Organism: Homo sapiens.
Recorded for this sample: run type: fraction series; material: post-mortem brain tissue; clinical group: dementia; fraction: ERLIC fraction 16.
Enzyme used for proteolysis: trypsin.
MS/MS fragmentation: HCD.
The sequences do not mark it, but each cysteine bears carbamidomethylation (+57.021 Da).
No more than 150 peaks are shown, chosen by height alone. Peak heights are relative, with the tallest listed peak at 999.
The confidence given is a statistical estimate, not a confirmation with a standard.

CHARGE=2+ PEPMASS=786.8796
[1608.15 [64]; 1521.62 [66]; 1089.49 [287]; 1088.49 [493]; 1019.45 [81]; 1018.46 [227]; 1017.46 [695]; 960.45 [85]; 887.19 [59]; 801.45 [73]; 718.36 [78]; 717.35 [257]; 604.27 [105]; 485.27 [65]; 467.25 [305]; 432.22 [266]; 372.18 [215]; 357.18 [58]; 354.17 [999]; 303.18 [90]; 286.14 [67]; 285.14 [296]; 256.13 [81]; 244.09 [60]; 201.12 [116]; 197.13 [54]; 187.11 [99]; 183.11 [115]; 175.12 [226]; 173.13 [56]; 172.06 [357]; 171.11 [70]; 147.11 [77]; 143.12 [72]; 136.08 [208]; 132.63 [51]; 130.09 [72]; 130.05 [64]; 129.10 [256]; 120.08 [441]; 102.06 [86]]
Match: [Acetyl]-ELSLAGNELGDEGAR
P(correct): 99%
Bond coverage: 11 of 14; From protein: Ribonuclease inhibitor (RNH1, P13489); Position in protein: 288-302; Taxon: Homo sapiens; Neutral mass: 1571.745 Da; Stretches of unproven order: N7-E8, G10-D11, G13-A14
Interpreted peaks: 175.12 y1, 303.18 y3, 432.22 y4, 604.27 y6, 717.35 y7, 960.45 y9, 1017.46 y10, 1088.49 y11, 172.06 b1, 285.14 b2, 372.18 b3, 485.27 b4, 354.17 b3-H2O, 467.25 b4-H2O, 143.12 int LG-CO, 171.11 int LG, 173.13 int LS-CO, 183.11 int LS-H2O, 201.12 int LS, 244.09 int NE, 357.18 int NEL, 102.06 imm. E, 718.36 y7 isotope, 1089.49 y11 isotope